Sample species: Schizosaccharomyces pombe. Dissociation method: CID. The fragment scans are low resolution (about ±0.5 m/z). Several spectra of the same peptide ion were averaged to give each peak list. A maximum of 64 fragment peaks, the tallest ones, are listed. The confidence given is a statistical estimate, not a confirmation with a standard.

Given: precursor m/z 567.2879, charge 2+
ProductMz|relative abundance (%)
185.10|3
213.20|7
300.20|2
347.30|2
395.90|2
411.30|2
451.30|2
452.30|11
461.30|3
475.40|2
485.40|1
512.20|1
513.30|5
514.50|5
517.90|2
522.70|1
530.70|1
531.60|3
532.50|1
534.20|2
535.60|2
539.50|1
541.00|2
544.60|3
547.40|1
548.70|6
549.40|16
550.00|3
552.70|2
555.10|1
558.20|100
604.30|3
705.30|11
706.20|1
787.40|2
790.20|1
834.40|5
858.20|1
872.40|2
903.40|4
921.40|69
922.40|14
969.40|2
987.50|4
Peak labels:
604.30  y5
705.30  y6 +T
834.40  y7 +E
921.40  y8 +S
461.30  y8++
517.90  y9++ +L
213.20  b2 +VL
787.40  b7
987.50  b9 +AE
903.40  y8-H2O
452.30  y8-H2O++
411.30  b4-H2O
513.30  b5-NH3
969.40  b9-H2O
185.10  a2
558.20  precursor-H2O++
706.20  y6 isotope
922.40  y8 isotope
Ranking:
  VLSETEQAEK | high, 99%
Theoretical neutral mass: 1132.5612 Da; Backbone bonds with an ion: 7 of 9; Protein's organism: Schizosaccharomyces pombe; Order not fixed by the main ion series: E6-Q7, A8-E9